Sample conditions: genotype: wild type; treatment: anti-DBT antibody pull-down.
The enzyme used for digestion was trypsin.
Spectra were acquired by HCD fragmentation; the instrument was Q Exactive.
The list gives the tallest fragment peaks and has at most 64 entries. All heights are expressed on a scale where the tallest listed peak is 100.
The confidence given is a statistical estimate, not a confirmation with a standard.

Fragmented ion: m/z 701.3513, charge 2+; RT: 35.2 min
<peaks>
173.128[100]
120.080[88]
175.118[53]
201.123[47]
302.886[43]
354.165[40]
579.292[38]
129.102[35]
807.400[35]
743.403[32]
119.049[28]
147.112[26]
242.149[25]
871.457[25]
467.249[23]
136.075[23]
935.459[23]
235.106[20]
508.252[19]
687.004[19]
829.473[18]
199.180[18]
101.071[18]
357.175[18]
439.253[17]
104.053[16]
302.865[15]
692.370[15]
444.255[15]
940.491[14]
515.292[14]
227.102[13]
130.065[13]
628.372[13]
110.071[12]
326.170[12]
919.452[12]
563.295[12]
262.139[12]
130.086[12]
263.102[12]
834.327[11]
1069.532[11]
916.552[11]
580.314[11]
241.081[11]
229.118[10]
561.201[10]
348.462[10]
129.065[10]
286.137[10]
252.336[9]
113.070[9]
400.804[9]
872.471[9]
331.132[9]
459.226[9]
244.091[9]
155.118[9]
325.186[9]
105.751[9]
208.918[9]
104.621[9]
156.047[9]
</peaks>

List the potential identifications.
[Gln->pyro-Glu]-QEIIQDLASM[Oxidation]VR
Estimated probability: 0.99

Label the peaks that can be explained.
[(175.118, "y1"), (508.252, "y4"), (579.292, "y5"), (692.370, "y6"), (807.400, "y7"), (935.459, "y8"), (241.081, "b2"), (354.165, "b3"), (467.249, "b4"), (444.255, "y4-CH4SO"), (515.292, "y5-CH4SO"), (628.372, "y6-CH4SO"), (743.403, "y7-CH4SO"), (871.457, "y8-CH4SO"), (459.226, "y8-H2O²⁺"), (326.170, "a3"), (439.253, "a4"), (357.175, "internal-IQD"), (101.071, "Imm-Q"), (104.053, "Imm-M")]

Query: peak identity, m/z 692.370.
That peak, m/z 692.370, is y6: the last 6 residues (LASMVR), charge 1+.